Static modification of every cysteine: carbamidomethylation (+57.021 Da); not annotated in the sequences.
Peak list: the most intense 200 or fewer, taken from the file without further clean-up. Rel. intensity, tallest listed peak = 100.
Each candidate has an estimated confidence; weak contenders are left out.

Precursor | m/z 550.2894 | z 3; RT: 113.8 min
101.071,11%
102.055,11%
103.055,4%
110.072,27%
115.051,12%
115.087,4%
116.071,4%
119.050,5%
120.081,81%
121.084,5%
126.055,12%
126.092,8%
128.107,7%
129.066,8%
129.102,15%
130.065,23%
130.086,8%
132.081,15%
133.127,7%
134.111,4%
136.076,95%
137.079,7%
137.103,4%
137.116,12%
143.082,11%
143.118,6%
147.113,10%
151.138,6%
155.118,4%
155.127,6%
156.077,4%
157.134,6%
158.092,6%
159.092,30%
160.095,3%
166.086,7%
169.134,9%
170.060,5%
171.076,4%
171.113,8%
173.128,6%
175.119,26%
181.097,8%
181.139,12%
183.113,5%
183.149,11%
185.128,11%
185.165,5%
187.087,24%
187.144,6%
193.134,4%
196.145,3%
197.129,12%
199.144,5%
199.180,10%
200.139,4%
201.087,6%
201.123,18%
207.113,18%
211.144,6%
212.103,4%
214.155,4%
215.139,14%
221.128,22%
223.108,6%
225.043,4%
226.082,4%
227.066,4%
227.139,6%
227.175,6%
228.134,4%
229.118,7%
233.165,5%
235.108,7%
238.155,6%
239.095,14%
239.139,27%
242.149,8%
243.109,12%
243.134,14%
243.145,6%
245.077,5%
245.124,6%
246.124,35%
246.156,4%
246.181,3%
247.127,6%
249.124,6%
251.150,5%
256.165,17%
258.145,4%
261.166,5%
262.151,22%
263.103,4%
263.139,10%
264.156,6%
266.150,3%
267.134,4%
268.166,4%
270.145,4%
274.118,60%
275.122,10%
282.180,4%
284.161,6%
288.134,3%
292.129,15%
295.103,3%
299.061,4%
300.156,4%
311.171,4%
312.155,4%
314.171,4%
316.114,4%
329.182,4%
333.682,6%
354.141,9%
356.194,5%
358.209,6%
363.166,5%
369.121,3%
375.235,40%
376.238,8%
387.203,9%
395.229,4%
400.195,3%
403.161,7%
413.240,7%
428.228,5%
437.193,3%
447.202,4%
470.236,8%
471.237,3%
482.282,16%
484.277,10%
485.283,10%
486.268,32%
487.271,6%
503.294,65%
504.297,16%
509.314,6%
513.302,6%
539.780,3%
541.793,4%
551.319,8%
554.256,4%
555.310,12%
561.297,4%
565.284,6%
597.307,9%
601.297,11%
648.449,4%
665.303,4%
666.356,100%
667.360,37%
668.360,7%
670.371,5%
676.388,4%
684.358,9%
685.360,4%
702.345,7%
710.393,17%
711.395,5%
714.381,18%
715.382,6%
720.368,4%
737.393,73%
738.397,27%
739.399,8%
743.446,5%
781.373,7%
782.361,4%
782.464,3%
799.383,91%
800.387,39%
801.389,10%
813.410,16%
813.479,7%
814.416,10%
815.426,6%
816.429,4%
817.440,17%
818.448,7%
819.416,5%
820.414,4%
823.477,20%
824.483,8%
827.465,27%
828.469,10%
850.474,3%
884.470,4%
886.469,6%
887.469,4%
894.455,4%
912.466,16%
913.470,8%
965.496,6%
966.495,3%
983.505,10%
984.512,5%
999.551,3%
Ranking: {"(+42.01)-KLEAAEDIAYQLSR": "99%"}
PTMs: acetylation on the N-terminus; Chemical formula: C72H117N19O25; Calculated monoisotopic mass: 1647.8468 Da; Error: -0.3 ppm; Matched intensity: 48%; Bonds covered: 12 of 13; From protein: Prohibitin 1 (PHB1, P35232); Measured neutral mass: 1647.846 Da
Identified fragments:
- 175.119: y1+
- 262.151: y2+
- 375.235: y3+
- 503.294: y4+
- 666.356: y5+
- 333.682: y5++
- 737.393: y6+
- 850.474: y7+
- 171.113: b1+
- 413.240: b3+
- 484.277: b4+
- 555.310: b5+
- 684.358: b6+
- 799.383: b7+
- 400.195: b7++
- 912.466: b8+
- 983.505: b9+
- 158.092: y1-NH3+
- 245.124: y2-NH3+
- 358.209: y3-NH3+
- 485.283: y4-H2O+
- 486.268: y4-NH3+
- 243.145: y4-H2O++
- 720.368: y6-NH3+
- 395.229: b3-H2O+
- 781.373: b7-H2O+
- 782.361: b7-NH3+
- 894.455: b8-H2O+
- 143.118: a1+
- 884.470: a8+
- 115.087: int(AA-CO)
- 143.082: int(AA)
- 157.134: int(IA-CO)
- 173.128: int(LS-CO)
- 183.113: int(LS-H2O)
- 185.128: int(IA)
- 201.087: int(EA)
- 201.123: int(LS)
- 207.113: int(AY-CO)
- 214.155: int(QL-CO)
- 215.139: int(LE-CO)
- 227.066: int(ED-H2O)
- 229.118: int(DI)
- 235.108: int(AY)
- 242.149: int(QL)
- 243.134: int(LE)
- 245.077: int(ED)
- 292.129: int(YQ)
- 300.156: int(DIA)
- 311.171: int(QLS-H2O)
- 314.171: int(LEA)
- 316.114: int(AED)
- 329.182: int(QLS)
- 363.166: int(AYQ)
- 101.071: immonium Q
- 102.055: immonium E
- 136.076: immonium Y
- 137.079: immonium Y iso1
- 376.238: y3+ iso1
- 487.271: y4-NH3+ iso1
- 504.297: y4+ iso1
- 667.360: y5+ iso1
- 668.360: y5+ iso2
- 685.360: b6+ iso1
- 738.397: y6+ iso1
- 739.399: y6+ iso2
- 800.387: b7+ iso1
- 801.389: b7+ iso2
- 913.470: b8+ iso1
- 984.512: b9+ iso1

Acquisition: Species: Homo sapiens. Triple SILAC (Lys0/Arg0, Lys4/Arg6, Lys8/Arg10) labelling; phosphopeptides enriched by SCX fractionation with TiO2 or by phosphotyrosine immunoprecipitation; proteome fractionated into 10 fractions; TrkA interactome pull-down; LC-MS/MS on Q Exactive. Sample conditions: strain: SH-SY5Y; material: cells; genotype: tetracycline-inducible TrkA expression, induced; treatment: NGF, unstimulated control (SILAC mix); method: Q Exactive, triple SILAC labelling; extract: whole proteome, fractionated; silac time points: 0, 24, 48 h; fraction: F9. Proteins were digested with trypsin. For these spectra the fragmentation method was HCD.